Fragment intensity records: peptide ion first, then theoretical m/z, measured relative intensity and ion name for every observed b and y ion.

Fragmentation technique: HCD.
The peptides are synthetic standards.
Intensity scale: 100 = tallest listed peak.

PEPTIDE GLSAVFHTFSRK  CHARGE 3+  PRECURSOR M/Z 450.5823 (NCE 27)
171.113 14 <b2>
258.145 9 <b3>
388.214 9 <y6^2+>
390.246 2 <y3>
461.748 13 <y7^2+>
511.283 16 <y8^2+>
537.314 5 <y4>
546.801 13 <y9^2+>
590.317 100 <y10^2+>
638.362 10 <y5>
775.421 10 <y6>
922.489 6 <y7>

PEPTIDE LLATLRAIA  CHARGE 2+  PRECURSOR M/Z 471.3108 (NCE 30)
203.139 1 <y2>
227.175 42 <b2>
298.213 5 <b3>
370.245 2 <b7^2+>
399.260 1 <b4>
430.277 3 <y4>
543.361 7 <y5>
644.409 21 <y6>
668.445 1 <b6>
715.446 100 <y7>
739.482 6 <b7>
828.530 11 <y8>

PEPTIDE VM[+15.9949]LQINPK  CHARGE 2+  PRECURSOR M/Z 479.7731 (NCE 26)
147.113 1 <y1>
244.166 17 <y2>
247.111 36 <b2>
358.208 11 <y3>
360.195 7 <b3>
430.239 20 <y7^2+>
471.293 12 <y4>
488.254 4 <b4>
599.351 21 <y5>
601.338 2 <b5>
712.435 100 <y6>
715.381 4 <b6>
859.471 18 <y7>

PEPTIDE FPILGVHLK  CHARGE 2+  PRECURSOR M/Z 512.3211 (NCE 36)
147.113 10 <y1>
245.128 32 <b2>
260.197 12 <y2>
333.719 1 <y6^2+>
358.213 7 <b3>
382.726 2 <b7^2+>
390.261 1 <y7^2+>
397.256 35 <y3>
438.787 27 <y8^2+>
471.297 3 <b4>
496.324 5 <y4>
528.318 1 <b5>
553.346 43 <y5>
627.386 3 <b6>
666.430 100 <y6>
764.445 3 <b7>
779.514 48 <y7>
876.567 14 <y8>

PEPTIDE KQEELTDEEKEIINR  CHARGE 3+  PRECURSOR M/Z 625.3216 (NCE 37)
175.119 26 <y1>
257.161 9 <b2>
289.162 22 <y2>
386.203 7 <b3>
386.737 12 <y6^2+>
402.246 46 <y3>
451.259 3 <y7^2+>
515.246 8 <b4>
515.330 69 <y4>
515.780 5 <y8^2+>
573.293 8 <y9^2+>
623.817 16 <y10^2+>
628.330 9 <b5>
644.373 100 <y5>
680.359 11 <y11^2+>
729.378 4 <b6>
744.881 7 <y12^2+>
772.468 36 <y6>
809.402 11 <y13^2+>
844.405 12 <b7>
873.431 4 <y14^2+>
901.510 19 <y7>
973.447 5 <b8>
1030.553 14 <y8>
1102.490 4 <b9>
1145.580 18 <y9>
1230.585 3 <b10>
1246.627 20 <y10>
1359.711 5 <y11>
1488.754 3 <y12>

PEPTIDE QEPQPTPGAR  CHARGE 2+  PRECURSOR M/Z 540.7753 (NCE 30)
175.119 2 <y1>
258.108 17 <b2>
299.669 4 <y6^2+>
355.161 4 <b3>
400.230 12 <y4>
412.225 56 <y8^2+>
483.220 1 <b4>
501.278 3 <y5>
598.331 100 <y6>
726.389 4 <y7>
823.442 75 <y8>

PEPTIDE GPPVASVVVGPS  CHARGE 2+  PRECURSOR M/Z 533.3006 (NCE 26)
106.050 5 <y1>
155.081 29 <b2>
203.103 100 <y2>
252.134 11 <b3>
260.124 91 <y3>
351.203 15 <b4>
359.193 40 <y4>
422.240 30 <b5>
458.261 34 <y5>
509.272 16 <b6>
557.329 18 <y6>
608.340 19 <b7>
644.361 9 <y7>
707.409 27 <b8>
715.398 7 <y8>
806.477 26 <b9>
863.499 16 <b10>
911.520 6 <y10>

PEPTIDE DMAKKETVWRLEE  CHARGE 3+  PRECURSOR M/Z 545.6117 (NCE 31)
148.060 30 <y1>
247.075 25 <b2>
277.103 3 <y2>
318.112 4 <b3>
352.176 4 <b6^2+>
366.687 5 <y5^2+>
390.187 1 <y3>
402.700 5 <b7^2+>
416.222 6 <y6^2+>
446.207 2 <b4>
452.234 4 <b8^2+>
466.745 2 <y7^2+>
531.267 7 <y8^2+>
546.288 100 <y4>
574.302 3 <b5>
595.314 16 <y9^2+>
623.324 7 <b10^2+>
659.362 18 <y10^2+>
679.866 6 <b11^2+>
694.880 80 <y11^2+>
703.344 6 <b6>
732.367 93 <y5>
744.387 22 <b12^2+>
760.401 4 <y12^2+>
804.392 5 <b7>
831.436 17 <y6>
903.460 3 <b8>
932.484 10 <y7>
1061.526 9 <y8>
1189.621 3 <y9>

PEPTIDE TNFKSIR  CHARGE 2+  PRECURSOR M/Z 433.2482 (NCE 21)
175.119 10 <y1>
216.098 80 <b2>
288.203 4 <y2>
325.703 32 <y5^2+>
363.166 15 <b3>
375.235 47 <y3>
382.724 39 <y6^2+>
503.330 57 <y4>
650.398 100 <y5>
691.377 3 <b6>
764.441 2 <y6>

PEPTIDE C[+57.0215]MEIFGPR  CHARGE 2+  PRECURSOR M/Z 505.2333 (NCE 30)
175.119 3 <y1>
272.172 4 <y2>
292.078 23 <b2>
329.193 27 <y3>
421.121 32 <b3>
476.262 58 <y4>
534.205 3 <b4>
589.346 43 <y5>
718.388 100 <y6>
849.429 20 <y7>

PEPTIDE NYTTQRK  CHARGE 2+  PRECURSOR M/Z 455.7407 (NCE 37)
147.113 10 <y1>
266.664 3 <y4^2+>
278.114 8 <b2>
303.214 3 <y2>
317.188 9 <y5^2+>
398.719 8 <y6^2+>
431.272 13 <y3>
532.320 47 <y4>
633.368 100 <y5>
796.431 9 <y6>

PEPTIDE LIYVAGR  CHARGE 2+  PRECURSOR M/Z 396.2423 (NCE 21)
227.175 22 <b2>
232.140 1 <y2>
283.158 5 <y5^2+>
303.178 9 <y3>
339.700 28 <y6^2+>
390.239 3 <b3>
402.246 12 <y4>
565.309 100 <y5>
678.393 27 <y6>

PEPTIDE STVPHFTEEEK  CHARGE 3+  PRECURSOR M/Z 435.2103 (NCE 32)
147.113 24 <y1>
189.087 30 <b2>
276.155 28 <y2>
405.198 9 <y3>
460.211 100 <y7^2+>
508.738 93 <y8^2+>
534.241 10 <y4>
558.272 6 <y9^2+>
635.288 32 <y5>
782.357 79 <y6>
919.416 29 <y7>
1016.468 16 <y8>